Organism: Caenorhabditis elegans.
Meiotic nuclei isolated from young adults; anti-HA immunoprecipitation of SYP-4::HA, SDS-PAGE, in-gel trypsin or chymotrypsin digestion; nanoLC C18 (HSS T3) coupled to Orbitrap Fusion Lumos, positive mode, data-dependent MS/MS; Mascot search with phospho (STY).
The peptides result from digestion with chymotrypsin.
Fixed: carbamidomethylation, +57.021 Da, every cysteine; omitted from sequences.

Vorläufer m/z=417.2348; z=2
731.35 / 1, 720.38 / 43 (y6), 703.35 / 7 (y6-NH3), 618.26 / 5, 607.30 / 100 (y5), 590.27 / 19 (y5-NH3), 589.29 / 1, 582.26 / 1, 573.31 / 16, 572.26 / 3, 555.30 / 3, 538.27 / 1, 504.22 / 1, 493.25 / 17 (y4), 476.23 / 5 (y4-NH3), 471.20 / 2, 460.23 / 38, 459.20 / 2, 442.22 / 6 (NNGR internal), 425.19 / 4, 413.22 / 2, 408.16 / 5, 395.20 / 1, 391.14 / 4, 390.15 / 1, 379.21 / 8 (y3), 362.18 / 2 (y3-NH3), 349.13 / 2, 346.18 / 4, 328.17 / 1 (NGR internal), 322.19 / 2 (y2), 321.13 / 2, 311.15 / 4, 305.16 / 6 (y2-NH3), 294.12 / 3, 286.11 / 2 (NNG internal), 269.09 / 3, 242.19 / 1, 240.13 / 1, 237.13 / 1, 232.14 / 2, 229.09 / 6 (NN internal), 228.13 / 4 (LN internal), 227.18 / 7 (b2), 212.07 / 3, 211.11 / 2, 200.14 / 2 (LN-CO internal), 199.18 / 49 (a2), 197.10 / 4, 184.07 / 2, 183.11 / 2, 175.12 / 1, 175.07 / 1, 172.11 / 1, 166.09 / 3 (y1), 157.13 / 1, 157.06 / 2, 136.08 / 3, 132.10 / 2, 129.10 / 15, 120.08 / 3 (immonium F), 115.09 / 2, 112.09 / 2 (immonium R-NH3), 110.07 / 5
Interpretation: ILNNGRF
Estimated confidence: almost certain, 99%
Alternative assignments: n/a
Theoretical neutral mass: 832.4555 Da
Precursor error: -0.6 ppm
Matched intensity: 64%
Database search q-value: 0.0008
Source protein: Very long-chain specific acyl-CoA dehydrogenase, mitochondrial (acdh-12, Q19057)
Position in protein: 304-310
Peptide ends: one end was not made by the enzyme
Residues whose order the peaks leave open: none